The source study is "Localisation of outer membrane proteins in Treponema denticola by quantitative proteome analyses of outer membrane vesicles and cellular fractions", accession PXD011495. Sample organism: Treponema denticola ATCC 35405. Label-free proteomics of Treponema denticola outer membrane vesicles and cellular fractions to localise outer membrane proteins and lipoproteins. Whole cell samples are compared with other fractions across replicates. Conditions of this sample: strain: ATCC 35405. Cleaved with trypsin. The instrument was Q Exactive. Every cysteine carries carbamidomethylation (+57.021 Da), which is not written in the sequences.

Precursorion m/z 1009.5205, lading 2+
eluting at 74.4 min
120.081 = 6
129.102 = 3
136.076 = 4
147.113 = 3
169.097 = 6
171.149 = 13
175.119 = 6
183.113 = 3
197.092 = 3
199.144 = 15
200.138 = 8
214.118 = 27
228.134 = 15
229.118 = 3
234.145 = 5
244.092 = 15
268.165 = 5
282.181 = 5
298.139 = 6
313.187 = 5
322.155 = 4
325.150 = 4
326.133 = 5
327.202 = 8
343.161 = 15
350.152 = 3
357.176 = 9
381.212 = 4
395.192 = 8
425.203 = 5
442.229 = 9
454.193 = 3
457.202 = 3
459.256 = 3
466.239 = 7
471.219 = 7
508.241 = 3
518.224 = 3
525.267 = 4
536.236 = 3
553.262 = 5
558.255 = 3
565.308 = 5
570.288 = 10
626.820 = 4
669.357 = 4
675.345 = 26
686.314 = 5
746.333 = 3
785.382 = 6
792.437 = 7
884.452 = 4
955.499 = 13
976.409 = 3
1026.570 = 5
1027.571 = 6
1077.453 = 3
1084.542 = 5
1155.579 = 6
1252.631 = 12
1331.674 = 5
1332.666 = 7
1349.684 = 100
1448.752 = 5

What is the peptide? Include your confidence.
- VNLDQVPPAEYGAVVGAYR 99%

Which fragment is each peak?
175.119 (y1), 466.239 (y4), 565.308 (y5), 792.437 (y8), 955.499 (y9), 1084.542 (y10), 1155.579 (y11), 1252.631 (y12), 626.820 (y12^2), 1349.684 (y13), 675.345 (y13^2), 1448.752 (y14), 214.118 (b2), 327.202 (b3), 442.229 (b4), 570.288 (b5), 669.357 (b6), 1331.674 (y13-H2O), 1332.666 (y13-NH3), 197.092 (b2-NH3), 425.203 (b4-NH3), 553.262 (b5-NH3), 169.097 (internal PA), 171.149 (internal VV-CO), 199.144 (internal VV), 200.138 (internal NL-CO), 228.134 (internal NL), 229.118 (internal LD), 244.092 (internal DQ), 298.139 (internal PAE), 343.161 (internal NLD), 357.176 (internal LDQ), 395.192 (internal PPAE), 471.219 (internal NLDQ), 518.224 (internal PAEYG), 558.255 (internal PPAEY), 136.076 (Y immonium)